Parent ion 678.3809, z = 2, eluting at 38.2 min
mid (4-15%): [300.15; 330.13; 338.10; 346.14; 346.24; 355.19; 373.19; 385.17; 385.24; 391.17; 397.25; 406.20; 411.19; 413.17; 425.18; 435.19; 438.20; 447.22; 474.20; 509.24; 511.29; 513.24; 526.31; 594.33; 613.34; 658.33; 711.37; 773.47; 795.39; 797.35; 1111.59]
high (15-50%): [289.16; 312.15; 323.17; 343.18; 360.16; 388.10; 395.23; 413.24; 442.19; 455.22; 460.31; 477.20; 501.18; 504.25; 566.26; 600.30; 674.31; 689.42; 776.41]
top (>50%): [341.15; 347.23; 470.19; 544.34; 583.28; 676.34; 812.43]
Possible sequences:
* PGVSNQKTPTTIL [0.99]
Modifications: none | Chemical formula: C59H102N16O20 | Theoretical neutral mass: 1354.7456 Da | Precursor mass error: +1.2 ppm | Explained intensity: 32% | Bonds covered: 6 of 12 | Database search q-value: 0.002 | Protein's organism: Camelus dromedarius | Neutral mass: 1354.747 Da | Residues the ladder does not order: P1-N5, P9-T10
Marked peaks:
| m/z | ion |
|---|---|
| 300.15 | internal-TPT |
| 323.17 | b4-H2O |
| 346.24 | y3 |
| 413.24 | internal-PTTI |
| 438.20 | b5-NH3 |
| 455.22 | b5 |
| 526.31 | y5-H2O |
| 544.34 | y5 |
| 566.26 | b6-NH3 |
| 583.28 | b6 |
| 711.37 | b7 |
| 773.47 | y7 |
| 795.39 | b8-NH3 |
| 812.43 | b8 |
| 1111.59 | b11 |

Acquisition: The specimen is from Camelus dromedarius. The sample: run type: fraction series; material: supraoptic nucleus; setting: winter; extract: aqueous 2,5-dihydroxybenzoic acid extract, C18 HPLC fraction. The samples were not digested with a protease. The measurements were made on impact HD.